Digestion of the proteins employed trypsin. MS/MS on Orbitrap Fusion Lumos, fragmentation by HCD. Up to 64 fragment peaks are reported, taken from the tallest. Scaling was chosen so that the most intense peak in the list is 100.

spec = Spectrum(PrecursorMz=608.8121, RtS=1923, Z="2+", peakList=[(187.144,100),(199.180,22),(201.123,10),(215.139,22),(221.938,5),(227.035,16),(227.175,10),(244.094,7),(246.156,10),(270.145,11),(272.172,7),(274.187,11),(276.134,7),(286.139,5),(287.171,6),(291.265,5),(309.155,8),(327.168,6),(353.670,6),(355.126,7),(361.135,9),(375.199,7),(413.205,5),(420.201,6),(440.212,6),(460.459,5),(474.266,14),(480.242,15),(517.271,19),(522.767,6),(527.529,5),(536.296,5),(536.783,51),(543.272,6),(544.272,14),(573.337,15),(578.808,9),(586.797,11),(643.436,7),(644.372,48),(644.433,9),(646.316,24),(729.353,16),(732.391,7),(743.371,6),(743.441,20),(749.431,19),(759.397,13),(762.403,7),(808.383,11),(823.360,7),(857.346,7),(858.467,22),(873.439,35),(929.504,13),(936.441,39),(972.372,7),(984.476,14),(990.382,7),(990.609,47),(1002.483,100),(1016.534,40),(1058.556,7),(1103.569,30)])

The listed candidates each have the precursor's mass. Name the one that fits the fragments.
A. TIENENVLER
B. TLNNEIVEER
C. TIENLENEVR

Answer: C, TIENLENEVR. Matching b and y ions: 4 for A, 2 for B and 7 for C.

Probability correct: 99%
Ion assignments: 187.144 is a2; 215.139 is b2; 274.187 is y2; 440.212 is b4-H2O; 517.271 is y4; 646.316 is y5; 759.397 is y6; 873.439 is y7; 984.476 is y8-H2O; 1002.483 is y8